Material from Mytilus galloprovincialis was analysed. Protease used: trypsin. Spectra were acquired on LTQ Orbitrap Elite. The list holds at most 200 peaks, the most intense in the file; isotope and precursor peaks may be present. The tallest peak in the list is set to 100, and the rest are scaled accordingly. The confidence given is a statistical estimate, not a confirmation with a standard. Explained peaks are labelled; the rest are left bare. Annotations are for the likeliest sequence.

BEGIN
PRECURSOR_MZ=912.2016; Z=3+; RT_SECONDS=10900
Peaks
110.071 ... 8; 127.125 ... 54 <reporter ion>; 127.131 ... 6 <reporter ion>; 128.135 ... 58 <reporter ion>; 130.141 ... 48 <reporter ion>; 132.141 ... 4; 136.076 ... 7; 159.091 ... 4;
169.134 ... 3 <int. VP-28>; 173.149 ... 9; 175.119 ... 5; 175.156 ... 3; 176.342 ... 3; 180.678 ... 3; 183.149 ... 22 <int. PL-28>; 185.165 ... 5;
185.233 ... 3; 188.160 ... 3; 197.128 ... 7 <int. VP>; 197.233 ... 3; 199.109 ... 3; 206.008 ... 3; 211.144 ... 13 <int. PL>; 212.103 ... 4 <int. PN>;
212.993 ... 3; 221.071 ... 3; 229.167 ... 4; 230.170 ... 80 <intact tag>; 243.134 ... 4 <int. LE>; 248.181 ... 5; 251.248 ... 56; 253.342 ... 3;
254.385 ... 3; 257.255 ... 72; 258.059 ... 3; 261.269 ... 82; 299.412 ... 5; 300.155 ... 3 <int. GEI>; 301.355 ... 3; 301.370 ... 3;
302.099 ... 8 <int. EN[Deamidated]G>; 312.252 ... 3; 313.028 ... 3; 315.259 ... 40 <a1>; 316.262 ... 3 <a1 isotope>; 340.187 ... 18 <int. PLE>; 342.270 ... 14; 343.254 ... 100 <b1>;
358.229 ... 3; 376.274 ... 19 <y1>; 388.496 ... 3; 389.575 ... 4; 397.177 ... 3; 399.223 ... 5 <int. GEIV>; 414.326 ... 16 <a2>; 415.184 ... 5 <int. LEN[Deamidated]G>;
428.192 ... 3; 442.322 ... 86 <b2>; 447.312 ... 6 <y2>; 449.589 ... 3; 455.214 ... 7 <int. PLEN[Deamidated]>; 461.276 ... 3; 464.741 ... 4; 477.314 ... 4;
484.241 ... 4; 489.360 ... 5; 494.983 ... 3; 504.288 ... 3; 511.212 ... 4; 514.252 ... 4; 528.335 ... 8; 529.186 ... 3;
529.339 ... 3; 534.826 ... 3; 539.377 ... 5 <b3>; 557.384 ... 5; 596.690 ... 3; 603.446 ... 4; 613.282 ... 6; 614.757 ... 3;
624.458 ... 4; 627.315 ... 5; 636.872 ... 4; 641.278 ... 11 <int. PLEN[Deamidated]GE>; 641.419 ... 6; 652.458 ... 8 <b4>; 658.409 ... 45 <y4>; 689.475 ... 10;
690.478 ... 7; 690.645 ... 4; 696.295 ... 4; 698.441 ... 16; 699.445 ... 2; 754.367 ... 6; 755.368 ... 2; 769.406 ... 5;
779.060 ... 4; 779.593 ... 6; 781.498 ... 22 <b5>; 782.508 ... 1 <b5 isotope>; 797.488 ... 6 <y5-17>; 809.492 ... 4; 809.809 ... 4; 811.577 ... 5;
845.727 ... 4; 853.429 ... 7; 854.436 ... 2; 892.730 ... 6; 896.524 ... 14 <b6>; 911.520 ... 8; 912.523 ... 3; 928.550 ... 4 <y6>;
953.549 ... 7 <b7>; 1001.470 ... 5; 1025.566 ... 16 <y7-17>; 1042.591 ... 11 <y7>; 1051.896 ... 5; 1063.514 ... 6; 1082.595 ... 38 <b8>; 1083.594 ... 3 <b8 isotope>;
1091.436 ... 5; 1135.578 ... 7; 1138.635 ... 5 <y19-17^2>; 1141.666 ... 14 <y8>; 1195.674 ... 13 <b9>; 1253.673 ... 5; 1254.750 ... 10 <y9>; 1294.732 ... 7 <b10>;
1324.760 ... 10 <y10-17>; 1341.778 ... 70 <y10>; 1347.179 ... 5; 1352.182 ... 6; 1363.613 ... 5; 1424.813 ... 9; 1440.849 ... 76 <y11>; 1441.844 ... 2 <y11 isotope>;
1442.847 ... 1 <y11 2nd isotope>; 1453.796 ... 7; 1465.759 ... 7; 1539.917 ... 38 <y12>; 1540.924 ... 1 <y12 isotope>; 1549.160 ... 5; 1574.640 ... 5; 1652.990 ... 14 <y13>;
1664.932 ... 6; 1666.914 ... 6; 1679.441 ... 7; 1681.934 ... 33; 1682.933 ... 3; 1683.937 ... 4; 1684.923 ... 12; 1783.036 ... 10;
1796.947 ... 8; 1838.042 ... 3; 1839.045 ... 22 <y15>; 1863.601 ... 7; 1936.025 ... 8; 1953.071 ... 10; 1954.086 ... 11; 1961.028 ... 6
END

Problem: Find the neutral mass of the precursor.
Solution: 2733.583 Da, where the mass equals 3 times (m/z − 1.00728).

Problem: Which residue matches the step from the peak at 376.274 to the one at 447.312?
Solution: It works out to 71.038, which fits alanine (A) (residue mass 71.037).

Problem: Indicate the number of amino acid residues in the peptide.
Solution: Residue count: 21.

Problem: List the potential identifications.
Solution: [TMT6plex]-IVPLEN[Deamidated]GEIVVSLVNNRPNAK[TMT6plex], 0.99

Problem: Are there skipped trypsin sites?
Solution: It has none.

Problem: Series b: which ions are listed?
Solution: b1, b2, b3, b4, b5, b6, b7, b8, b9 and b10.